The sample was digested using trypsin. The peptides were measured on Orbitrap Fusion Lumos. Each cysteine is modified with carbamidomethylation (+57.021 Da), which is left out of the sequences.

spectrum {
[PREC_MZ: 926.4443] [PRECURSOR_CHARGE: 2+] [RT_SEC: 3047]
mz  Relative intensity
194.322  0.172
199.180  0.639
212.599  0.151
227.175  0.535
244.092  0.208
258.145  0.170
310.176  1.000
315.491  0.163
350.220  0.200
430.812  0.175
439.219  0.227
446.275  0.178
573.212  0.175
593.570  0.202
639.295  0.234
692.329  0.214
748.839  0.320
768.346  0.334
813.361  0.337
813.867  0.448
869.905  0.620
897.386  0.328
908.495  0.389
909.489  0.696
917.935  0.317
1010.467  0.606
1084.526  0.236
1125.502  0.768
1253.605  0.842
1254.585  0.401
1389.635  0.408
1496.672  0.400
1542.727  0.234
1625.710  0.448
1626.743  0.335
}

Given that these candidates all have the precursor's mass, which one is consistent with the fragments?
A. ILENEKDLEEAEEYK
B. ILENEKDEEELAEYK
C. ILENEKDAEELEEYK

A fits best. The number of matched b and y ions is 15 for A, 12 for B and 12 for C.

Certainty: confident
Annotated peaks: y2 (310.176), y10 (1253.605), y9 (1125.502), a2 (199.180), y14^2+ (869.905), y8 (1010.467), b2 (227.175), y13 (1625.710), y13^2+ iso1 (813.867), y12 (1496.672), y13^2+ (813.361), y6 (768.346), y7 (897.386), y12^2+ (748.839), prec-NH3^2+ (917.935), b13 (1542.727), y5 (639.295), y3 (439.219), EN internal (244.092), EK internal (258.145)